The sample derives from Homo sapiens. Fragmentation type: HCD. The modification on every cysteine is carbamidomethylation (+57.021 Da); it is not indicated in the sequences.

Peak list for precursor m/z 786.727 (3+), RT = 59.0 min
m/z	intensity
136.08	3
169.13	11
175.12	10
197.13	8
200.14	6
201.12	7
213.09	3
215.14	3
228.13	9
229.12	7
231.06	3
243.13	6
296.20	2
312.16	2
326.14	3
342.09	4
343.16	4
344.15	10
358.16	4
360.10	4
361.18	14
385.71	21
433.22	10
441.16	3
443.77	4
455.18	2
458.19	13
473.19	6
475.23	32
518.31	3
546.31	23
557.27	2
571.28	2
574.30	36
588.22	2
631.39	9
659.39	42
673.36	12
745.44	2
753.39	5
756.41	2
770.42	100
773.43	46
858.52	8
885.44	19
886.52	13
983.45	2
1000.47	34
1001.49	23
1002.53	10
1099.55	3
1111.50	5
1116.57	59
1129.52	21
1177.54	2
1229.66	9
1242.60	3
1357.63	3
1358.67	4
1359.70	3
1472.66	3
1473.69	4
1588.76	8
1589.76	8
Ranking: {"RFELINIDDLEDDPVVNGER": "99%"}
Elemental formula: C101H160N28O37
Calculated mass: 2357.1499 Da
Explained intensity: 92%
Bond coverage: 16 of 19
Species: Homo sapiens
Precursor neutral mass: 2357.159 Da
Residues the ladder does not order: R1-E3, G18-E19
Fragment annotation:
169.13 internal-PV-28
175.12 y1
197.13 internal-PV
200.14 internal-IN-28
201.12 internal-ID-28
213.09 internal-DP
215.14 internal-EL-28
228.13 internal-IN
229.12 internal-ID
231.06 internal-DD
243.13 internal-EL
296.20 internal-PVV
312.16 internal-DPV
342.09 internal-EDD-18
343.16 internal-NID
344.15 internal-IDD
358.16 internal-DLE
360.10 internal-EDD
361.18 y3
385.71 y7^2
433.22 b3
443.77 b7^2
458.19 internal-NIDD
473.19 internal-DDLE
475.23 y4
518.31 a4
546.31 b4
557.27 y5-17
574.30 y5
631.39 a5
659.39 b5
673.36 y6
745.44 a6
753.39 y7-17
756.41 b6-17
770.42 y7
773.43 b6
858.52 a7
885.44 y8
886.52 b7
983.45 y9-17
1000.47 y9
1099.55 b9-17
1111.50 y10-18
1116.57 b9
1129.52 y10
1229.66 b10
1242.60 y11
1357.63 y12
1472.66 y13
1588.76 b13
1589.76 b13 iso1